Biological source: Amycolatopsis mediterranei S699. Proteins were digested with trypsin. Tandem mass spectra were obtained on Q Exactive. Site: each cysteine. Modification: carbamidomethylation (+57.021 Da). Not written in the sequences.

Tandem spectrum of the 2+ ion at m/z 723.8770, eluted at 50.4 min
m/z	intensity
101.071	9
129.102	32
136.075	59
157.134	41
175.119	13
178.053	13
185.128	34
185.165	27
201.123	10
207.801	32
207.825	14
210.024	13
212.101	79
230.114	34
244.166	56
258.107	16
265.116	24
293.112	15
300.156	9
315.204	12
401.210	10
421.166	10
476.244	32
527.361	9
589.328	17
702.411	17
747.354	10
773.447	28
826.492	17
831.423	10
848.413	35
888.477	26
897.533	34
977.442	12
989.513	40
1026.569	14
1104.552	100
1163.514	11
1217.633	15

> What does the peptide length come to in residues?
It has 14 residues.

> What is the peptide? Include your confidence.
- GTAIDTDALLAETR 99%

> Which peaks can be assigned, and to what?
157.134 internal AI-CO, 175.119 y1, 185.128 internal AI, 212.101 b3-H2O, 230.114 b3, 300.156 internal AID, 476.244 y4, 589.328 y5, 702.411 y6, 773.447 y7, 888.477 y8, 989.513 y9, 1104.552 y10, 1217.633 y11

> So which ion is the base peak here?
The signal at m/z 1104.552 corresponds to y10, namely the last 10 residues (DTDALLAETR), charge 1+.